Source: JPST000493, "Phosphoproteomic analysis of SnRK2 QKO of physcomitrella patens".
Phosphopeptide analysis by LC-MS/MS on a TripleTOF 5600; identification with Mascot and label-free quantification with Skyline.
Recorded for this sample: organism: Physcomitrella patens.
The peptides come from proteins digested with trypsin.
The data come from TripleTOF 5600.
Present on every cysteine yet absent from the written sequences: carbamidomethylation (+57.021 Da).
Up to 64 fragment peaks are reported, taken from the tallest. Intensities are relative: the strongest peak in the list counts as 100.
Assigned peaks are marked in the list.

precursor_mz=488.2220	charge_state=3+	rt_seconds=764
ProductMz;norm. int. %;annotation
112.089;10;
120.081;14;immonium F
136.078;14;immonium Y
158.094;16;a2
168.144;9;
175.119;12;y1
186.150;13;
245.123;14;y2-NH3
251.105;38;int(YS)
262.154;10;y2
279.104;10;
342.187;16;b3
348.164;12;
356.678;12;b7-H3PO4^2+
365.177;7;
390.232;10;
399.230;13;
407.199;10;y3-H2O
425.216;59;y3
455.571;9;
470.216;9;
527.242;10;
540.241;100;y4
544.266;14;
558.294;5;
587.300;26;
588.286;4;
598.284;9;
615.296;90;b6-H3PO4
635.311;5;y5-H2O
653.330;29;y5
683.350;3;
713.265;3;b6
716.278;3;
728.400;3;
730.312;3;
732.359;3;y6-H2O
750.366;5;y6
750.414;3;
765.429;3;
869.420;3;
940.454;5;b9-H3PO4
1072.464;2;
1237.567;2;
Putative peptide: ANRFS(ph)GPLDYSR, 0.99
Elemental formula: C60H92N19O22P | Calculated monoisotopic mass: 1461.6402 Da | Explained intensity: 70% | Backbone bonds with an ion: 7 of 11 | Precursor neutral mass: 1461.644 Da | Order taken from the database: A1-R3, F4-G6